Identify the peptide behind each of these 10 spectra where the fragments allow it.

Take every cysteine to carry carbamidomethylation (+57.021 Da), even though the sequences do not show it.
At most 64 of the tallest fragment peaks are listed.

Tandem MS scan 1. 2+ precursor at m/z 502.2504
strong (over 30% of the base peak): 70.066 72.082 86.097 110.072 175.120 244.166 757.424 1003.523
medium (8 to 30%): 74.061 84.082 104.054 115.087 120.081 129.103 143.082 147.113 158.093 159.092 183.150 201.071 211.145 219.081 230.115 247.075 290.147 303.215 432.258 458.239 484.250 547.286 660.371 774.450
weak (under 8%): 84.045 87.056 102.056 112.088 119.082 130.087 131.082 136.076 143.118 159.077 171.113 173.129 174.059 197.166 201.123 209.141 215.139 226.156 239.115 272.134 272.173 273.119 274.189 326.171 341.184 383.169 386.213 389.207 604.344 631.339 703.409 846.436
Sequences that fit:
- MDPLDEKR (fairly high, 85%)
Annotated peaks: 175.120 -> y1, 303.215 -> y2, 432.258 -> y3, 547.286 -> y4, 660.371 -> y5, 757.424 -> y6, 247.075 -> b2, 158.093 -> y1-NH3, 219.081 -> a2, 183.150 -> internal PL-CO, 211.145 -> internal PL, 326.171 -> internal DPL, 70.066 -> imm(P), 84.045 -> imm(E-H2O), 84.082 -> imm(K-NH3), 86.097 -> imm(L/I), 102.056 -> imm(E), 104.054 -> imm(M), 112.088 -> imm(R-NH3)

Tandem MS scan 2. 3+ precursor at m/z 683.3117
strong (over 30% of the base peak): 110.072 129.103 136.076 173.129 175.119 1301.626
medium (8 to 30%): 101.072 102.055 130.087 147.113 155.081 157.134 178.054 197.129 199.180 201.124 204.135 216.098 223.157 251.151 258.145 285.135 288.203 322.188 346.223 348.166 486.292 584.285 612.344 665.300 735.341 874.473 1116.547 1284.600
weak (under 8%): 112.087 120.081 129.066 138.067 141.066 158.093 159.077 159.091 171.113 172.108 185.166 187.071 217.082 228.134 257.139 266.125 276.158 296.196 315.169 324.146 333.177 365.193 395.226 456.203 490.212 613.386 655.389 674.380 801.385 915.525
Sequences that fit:
- HFTCERPTTDPEELGEK with an M+2 precursor (medium, 80%)
Annotated peaks: 147.113 -> y1, 276.158 -> y2, 333.177 -> y3, 285.135 -> b2, 129.103 -> y1-H2O, 130.087 -> y1-NH3, 258.145 -> y2-H2O, 315.169 -> y3-H2O, 456.203 -> b7-NH3++, 257.139 -> a2, 102.055 -> imm(E), 110.072 -> imm(H), 112.087 -> imm(R-NH3), 120.081 -> imm(F)

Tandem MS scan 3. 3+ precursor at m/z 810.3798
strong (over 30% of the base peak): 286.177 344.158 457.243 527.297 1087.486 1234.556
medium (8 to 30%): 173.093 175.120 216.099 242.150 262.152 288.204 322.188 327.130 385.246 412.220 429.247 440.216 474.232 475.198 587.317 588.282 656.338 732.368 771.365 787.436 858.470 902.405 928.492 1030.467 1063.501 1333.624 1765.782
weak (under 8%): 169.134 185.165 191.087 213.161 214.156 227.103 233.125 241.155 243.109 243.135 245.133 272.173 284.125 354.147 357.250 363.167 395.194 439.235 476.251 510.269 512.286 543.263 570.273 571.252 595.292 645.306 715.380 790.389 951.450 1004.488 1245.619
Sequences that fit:
- KPPYFEGMTMETSPVSDVQGAR with an M+2 precursor (very low, 30%)
Annotated peaks: 175.120 -> y1, 732.368 -> y7, 928.492 -> y9, 1245.619 -> y12, 1765.782 -> b16-NH3

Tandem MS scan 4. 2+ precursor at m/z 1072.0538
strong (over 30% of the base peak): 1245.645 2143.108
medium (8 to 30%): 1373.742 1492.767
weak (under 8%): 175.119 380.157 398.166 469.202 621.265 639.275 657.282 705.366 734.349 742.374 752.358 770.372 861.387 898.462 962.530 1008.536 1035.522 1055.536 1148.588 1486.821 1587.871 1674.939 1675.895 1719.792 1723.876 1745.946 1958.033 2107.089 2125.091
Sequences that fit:
- AGGPDASTIKPGETTIQGSVTR (fairly high, 90%)
Annotated peaks: 175.119 -> y1, 962.530 -> y9, 1148.588 -> y11, 1245.645 -> y12, 1373.742 -> y13, 1486.821 -> y14, 1587.871 -> y15, 1745.946 -> y17, 1958.033 -> y19, 398.166 -> b5, 469.202 -> b6, 657.282 -> b8, 770.372 -> b9, 898.462 -> b10, 380.157 -> b5-H2O, 639.275 -> b8-H2O, 752.358 -> b9-H2O, 1035.522 -> b12-NH3, 742.374 -> a9, 2143.108 -> precursor

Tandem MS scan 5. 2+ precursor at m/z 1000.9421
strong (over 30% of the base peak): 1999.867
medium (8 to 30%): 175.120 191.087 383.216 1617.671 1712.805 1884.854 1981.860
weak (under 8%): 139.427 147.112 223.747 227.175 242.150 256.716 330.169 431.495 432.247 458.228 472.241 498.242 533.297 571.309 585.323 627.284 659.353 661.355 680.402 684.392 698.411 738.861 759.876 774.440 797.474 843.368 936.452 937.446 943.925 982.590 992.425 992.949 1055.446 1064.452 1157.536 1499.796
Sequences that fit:
- DGDTWTLRPDSEEDHAR with an M+1 precursor (high, 99%)
Annotated peaks: 175.120 -> y1, 383.216 -> y3, 498.242 -> y4, 627.284 -> y5, 843.368 -> y7, 1055.446 -> y9, 1712.805 -> y14, 1884.854 -> y16, 1157.536 -> b10, 1617.671 -> b14

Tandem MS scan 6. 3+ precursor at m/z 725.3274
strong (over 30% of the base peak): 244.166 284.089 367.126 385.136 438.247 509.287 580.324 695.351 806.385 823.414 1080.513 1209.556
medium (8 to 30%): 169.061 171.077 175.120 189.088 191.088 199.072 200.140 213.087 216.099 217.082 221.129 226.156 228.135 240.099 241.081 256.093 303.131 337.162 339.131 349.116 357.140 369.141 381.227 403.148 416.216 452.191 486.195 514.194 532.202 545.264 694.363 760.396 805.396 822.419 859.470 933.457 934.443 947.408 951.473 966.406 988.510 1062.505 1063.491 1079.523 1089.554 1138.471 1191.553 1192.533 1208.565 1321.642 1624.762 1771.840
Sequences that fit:
- EGDTFSTNLEEQQN(+0.98)AAGHPK (fairly high, 95%)
Annotated peaks: 244.166 -> y2, 381.227 -> y3, 438.247 -> y4, 509.287 -> y5, 580.324 -> y6, 695.351 -> y7, 823.414 -> y8, 951.473 -> y9, 1080.513 -> y10, 1209.556 -> y11, 1624.762 -> y15, 1771.840 -> y16, 403.148 -> b4, 226.156 -> y2-H2O, 806.385 -> y8-NH3, 934.443 -> y9-NH3, 1062.505 -> y10-H2O, 1063.491 -> y10-NH3, 1191.553 -> y11-H2O, 1192.533 -> y11-NH3, 169.061 -> b2-H2O, 284.089 -> b3-H2O, 385.136 -> b4-H2O, 532.202 -> b5-H2O, 947.408 -> b9-H2O, 171.077 -> internal ST-H2O, 189.088 -> internal ST, 199.072 -> internal DT-H2O, 200.140 -> internal NL-CO, 216.099 -> internal TN, 217.082 -> internal DT, 228.135 -> internal NL, 303.131 -> internal STN, 337.162 -> internal AAGH, 416.216 -> internal STNL

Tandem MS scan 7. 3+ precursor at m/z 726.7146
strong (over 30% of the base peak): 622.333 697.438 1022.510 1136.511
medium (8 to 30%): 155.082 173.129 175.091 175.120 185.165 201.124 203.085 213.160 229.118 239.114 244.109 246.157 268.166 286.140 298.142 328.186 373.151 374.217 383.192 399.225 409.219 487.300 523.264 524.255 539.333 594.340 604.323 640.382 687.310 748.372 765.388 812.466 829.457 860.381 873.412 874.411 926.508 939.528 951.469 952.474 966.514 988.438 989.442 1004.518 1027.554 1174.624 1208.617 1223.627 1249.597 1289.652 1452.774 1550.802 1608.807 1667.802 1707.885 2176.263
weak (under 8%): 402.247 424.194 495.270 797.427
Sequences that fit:
- HTANVVPGIDFTNDPLLQAR (high, 99%)
Annotated peaks: 175.120 -> y1, 246.157 -> y2, 374.217 -> y3, 487.300 -> y4, 697.438 -> y6, 812.466 -> y7, 926.508 -> y8, 1027.554 -> y9, 1174.624 -> y10, 1289.652 -> y11, 239.114 -> b2, 424.194 -> b4, 523.264 -> b5, 622.333 -> b6, 1004.518 -> b10, 604.323 -> b6-H2O, 495.270 -> a5, 594.340 -> a6, 268.166 -> internal PGI, 286.140 -> internal GID, 383.192 -> internal PGID

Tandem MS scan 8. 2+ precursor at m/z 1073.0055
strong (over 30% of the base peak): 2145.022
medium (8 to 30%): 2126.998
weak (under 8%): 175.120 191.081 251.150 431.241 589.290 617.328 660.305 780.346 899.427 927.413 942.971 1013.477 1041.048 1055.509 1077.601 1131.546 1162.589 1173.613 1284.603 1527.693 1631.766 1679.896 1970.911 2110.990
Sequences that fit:
- LHFDVNATDRDQDAELER with an M+1 precursor (fairly high, 90%)
Annotated peaks: 175.120 -> y1, 617.328 -> y5, 1131.546 -> y9, 1631.766 -> y14, 251.150 -> b2, 1013.477 -> b9, 1284.603 -> b11, 1527.693 -> b13

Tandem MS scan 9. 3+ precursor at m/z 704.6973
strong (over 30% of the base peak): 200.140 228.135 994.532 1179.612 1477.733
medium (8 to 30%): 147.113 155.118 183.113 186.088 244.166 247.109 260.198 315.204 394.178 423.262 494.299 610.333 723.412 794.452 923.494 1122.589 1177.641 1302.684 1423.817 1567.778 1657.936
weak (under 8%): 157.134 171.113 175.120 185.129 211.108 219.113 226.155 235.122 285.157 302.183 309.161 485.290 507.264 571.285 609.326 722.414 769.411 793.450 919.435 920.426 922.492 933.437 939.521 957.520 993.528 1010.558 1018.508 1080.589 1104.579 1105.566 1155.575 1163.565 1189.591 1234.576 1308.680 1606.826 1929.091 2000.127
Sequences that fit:
- (+26.02)-YGFIKPPQHVDVCMVAPK (fairly high, 85%)
Annotated peaks: 147.113 -> y1, 244.166 -> y2, 315.204 -> y3, 919.435 -> y8, 1018.508 -> y9, 1155.575 -> y10, 1477.733 -> y13, 247.109 -> b2, 394.178 -> b3, 507.264 -> b4, 957.520 -> b8, 1308.680 -> b11, 1567.778 -> b13, 226.155 -> y2-H2O, 219.113 -> a2

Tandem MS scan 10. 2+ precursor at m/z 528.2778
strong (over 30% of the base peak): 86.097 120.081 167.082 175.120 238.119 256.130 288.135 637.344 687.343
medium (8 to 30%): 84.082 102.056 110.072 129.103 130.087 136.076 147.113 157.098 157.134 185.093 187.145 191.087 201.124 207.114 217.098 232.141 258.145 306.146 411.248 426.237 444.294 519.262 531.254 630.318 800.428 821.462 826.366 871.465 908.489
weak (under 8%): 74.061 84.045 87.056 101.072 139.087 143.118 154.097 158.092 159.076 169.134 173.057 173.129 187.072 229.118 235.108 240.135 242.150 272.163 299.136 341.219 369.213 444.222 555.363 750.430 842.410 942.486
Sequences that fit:
- (+26.02)-ASAIGVSPDGR (fairly high, 85%)
Annotated peaks: 175.120 -> y1, 232.141 -> y2, 444.222 -> y4, 531.254 -> y5, 630.318 -> y6, 687.343 -> y7, 800.428 -> y8, 871.465 -> y9, 185.093 -> b2, 256.130 -> b3, 369.213 -> b4, 426.237 -> b5, 158.092 -> y1-NH3, 167.082 -> b2-H2O, 238.119 -> b3-H2O, 157.098 -> a2, 341.219 -> a4, 159.076 -> internal SA, 173.057 -> internal DG, 242.150 -> internal AIG, 272.163 -> internal SAI, 86.097 -> imm(L/I)

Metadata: Sample origin: Streptomyces rimosus subsp. rimosus. Multi-omics comparison of wild-type Streptomyces rimosus with a classical-mutagenesis oxytetracycline hyperproducer, and a derivative in which the oxytetracycline cluster was deleted, grown in mannitol minimal medium. Label-free proteomes were taken during the oxytetracycline production phase (24 h) in biological triplicates. The runs here are MaxQuant peak-list partitions that each contain spectra from all samples. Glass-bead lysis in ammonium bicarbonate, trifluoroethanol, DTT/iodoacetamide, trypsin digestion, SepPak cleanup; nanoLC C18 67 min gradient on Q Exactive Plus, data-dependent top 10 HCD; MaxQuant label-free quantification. Enzymatic digestion was performed using trypsin. The software merged each recognised isotope cluster into one peak at charge 1.